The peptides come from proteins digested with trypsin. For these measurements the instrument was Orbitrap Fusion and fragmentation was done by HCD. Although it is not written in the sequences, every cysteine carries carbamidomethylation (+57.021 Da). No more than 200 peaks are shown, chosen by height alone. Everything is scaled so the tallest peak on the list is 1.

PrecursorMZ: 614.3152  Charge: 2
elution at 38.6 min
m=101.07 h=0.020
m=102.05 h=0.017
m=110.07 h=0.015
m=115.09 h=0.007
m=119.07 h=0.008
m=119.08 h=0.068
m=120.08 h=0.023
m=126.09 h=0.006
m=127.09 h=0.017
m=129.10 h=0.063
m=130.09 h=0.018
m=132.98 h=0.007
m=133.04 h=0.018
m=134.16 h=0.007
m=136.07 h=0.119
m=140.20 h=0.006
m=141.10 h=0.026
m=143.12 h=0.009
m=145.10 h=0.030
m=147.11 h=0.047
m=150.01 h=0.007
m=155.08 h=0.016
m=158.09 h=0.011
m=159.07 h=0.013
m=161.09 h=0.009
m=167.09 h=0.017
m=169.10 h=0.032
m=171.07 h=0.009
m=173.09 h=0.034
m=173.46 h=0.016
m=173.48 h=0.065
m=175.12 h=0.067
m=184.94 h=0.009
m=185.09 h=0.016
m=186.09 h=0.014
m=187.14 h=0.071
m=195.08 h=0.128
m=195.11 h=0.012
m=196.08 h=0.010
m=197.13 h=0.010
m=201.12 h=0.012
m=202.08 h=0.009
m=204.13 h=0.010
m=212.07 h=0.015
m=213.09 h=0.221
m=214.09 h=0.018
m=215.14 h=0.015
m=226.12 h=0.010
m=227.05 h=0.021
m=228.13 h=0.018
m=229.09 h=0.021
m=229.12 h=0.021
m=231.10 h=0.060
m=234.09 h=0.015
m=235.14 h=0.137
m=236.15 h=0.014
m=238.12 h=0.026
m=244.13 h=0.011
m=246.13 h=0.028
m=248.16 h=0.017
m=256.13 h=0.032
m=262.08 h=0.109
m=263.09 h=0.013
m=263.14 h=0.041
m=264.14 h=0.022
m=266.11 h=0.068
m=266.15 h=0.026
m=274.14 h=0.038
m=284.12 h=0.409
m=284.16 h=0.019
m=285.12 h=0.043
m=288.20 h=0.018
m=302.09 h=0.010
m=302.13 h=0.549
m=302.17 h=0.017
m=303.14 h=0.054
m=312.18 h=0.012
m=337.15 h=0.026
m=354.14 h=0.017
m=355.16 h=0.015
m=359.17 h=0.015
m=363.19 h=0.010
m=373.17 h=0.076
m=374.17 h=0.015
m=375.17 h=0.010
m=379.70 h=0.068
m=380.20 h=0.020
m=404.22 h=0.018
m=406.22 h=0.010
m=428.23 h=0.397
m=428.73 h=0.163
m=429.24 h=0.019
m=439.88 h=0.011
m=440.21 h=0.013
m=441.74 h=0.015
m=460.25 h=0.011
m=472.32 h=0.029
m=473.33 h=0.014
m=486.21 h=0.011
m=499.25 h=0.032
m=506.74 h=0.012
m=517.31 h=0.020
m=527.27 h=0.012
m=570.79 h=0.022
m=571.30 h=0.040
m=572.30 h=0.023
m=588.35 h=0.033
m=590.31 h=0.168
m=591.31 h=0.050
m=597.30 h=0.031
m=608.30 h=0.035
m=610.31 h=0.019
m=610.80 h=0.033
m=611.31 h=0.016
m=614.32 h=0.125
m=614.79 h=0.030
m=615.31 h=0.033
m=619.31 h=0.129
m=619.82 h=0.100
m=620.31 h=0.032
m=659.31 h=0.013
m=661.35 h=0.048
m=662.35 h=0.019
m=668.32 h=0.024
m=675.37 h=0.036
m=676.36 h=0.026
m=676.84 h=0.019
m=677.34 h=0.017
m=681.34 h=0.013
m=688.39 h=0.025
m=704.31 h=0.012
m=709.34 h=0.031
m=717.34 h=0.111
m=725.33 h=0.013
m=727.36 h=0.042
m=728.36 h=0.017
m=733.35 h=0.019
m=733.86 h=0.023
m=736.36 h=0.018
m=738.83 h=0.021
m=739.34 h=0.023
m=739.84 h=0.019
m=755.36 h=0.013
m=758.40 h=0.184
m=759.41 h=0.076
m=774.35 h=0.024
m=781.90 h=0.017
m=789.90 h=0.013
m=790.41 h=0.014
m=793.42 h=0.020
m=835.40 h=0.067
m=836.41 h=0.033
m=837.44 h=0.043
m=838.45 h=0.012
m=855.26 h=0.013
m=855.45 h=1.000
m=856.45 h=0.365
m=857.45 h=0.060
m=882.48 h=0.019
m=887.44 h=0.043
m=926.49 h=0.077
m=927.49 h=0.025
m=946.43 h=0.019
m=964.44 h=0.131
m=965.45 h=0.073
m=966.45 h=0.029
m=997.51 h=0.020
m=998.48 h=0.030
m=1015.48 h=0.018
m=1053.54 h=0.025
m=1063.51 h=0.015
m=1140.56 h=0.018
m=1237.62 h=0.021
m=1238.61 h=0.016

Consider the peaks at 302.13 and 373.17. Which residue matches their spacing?
The gap comes to 71.04. The residue that fits is alanine (A), residue mass 71.04.

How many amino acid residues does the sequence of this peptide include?
Number of residues: 13.

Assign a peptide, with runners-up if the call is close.
[+42.0106]-STAAPPAPSSATK [near certain]

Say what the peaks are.
y1 +K 147.11; y2 +T 248.16; y4 +SA 406.22; y6 +PS 590.31; y7 +A 661.35; y8 +P 758.40; y8(2+) 379.70; y9 +P 855.45; y9(2+) 428.23; y10 +A 926.49; b2 +[+42.0106]-ST 231.10; b3 +A 302.13; b4 +A 373.17; y1-H2O 129.10; y1-NH3 130.09; y9-H2O 837.44; b2-H2O 213.09; b3-H2O 284.12; b4-H2O 355.16; a1 102.05; a3 274.14; int AP-CO 141.10; int TA-CO 145.10; int TA-H2O 155.08; int SA 159.07; int AP 169.10; int TA 173.09; int PS 185.09; int PP 195.11; int TAA-H2O 226.12; int APS-H2O 238.12; int TAA 244.13; int APS 256.13; int APP 266.15; int PAPSS 440.21; b2-H2O iso1 214.09; b3-H2O iso1 285.12; b3 iso1 303.14; b4 iso1 374.17; y8(2+) iso1 380.20; y9(2+) iso1 428.73; y9(2+) iso2 429.24; y6 iso1 591.31; y7 iso1 662.35; y8 iso1 759.41; y9 iso1 856.45; y9 iso2 857.45; y10 iso1 927.49